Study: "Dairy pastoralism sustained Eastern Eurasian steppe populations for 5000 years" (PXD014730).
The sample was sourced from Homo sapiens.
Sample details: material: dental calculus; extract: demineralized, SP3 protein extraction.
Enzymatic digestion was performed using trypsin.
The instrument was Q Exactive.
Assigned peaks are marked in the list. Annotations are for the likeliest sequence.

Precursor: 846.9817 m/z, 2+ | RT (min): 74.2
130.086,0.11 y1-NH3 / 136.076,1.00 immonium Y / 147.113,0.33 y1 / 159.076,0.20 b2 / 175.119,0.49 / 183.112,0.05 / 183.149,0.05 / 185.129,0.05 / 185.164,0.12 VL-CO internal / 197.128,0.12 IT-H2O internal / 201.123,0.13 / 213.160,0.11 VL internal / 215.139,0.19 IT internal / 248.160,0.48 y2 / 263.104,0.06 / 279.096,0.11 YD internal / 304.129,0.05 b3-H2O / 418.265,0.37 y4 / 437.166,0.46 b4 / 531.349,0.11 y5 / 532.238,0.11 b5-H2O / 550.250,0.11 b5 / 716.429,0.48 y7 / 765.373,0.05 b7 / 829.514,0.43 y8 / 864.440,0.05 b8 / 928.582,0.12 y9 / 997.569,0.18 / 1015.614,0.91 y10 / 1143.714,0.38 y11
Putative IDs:
#1 GTYDLKSVLGQLGITK (0.99)
Modified residues: none; Formula: C76H129N19O24; Precursor mass error: +1.8 ppm; Cleavages seen: 11 of 15; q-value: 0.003; Source protein: Alpha-1-antitrypsin (SERPINA1, P01009); Position in protein: 319-334; Protein's organism: Homo sapiens; Precursor neutral mass: 1691.949 Da; Order not shown by the fragments: G1-T2, Y3-D4, G10-Q11, G13-I14